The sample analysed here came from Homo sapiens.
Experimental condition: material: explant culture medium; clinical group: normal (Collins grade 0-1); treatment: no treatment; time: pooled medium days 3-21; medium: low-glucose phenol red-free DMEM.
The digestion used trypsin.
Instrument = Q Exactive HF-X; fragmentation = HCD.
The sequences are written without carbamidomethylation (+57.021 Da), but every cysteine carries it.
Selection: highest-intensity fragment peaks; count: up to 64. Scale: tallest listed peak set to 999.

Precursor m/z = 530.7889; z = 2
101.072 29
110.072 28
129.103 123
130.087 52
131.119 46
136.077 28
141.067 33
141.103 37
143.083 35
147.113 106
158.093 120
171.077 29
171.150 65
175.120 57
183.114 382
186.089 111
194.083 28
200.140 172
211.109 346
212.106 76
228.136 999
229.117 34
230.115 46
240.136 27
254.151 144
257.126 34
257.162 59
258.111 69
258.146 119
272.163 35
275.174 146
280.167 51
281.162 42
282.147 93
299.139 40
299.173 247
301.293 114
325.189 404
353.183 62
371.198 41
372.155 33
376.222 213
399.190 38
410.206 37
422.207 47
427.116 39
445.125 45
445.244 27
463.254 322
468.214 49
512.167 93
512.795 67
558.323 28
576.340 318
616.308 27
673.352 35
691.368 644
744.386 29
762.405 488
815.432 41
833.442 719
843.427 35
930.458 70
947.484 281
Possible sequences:
- LNAADLSTQK (99%)
PTMs: none; Molecular formula: C44H77N13O17; Calculated mass: 1059.5560 Da; Error: +6.8 ppm; Backbone bonds with an ion: 9 of 9; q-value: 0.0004; From protein: Olfactomedin-like protein 2B (OLFML2B, Q68BL8); Measured neutral mass: 1059.563 Da
Ion assignments:
101.072  immonium Q
129.103  y_1-H2O
130.087  y_1-NH3
143.083  internal AA
147.113  y_1
158.093  internal NA-CO
186.089  internal NA
200.140  a_2
211.109  b_2-NH3
212.106  internal TQ-H2O
228.136  b_2
229.117  internal DL
230.115  internal TQ
257.126  internal NAA
257.162  y_2-H2O
258.111  internal AAD
258.146  y_2-NH3
275.174  y_2
281.162  b_3-H2O
282.147  b_3-NH3
299.173  b_3
353.183  b_4-NH3
371.198  internal AADL
372.155  internal NAAD
376.222  y_3
445.244  y_4-H2O
463.254  y_4
468.214  b_5-NH3
558.323  y_5-H2O
576.340  y_5
673.352  y_6-H2O
691.368  y_6
762.405  y_7
815.432  y_8-H2O
833.442  y_8
930.458  y_9-NH3
947.484  y_9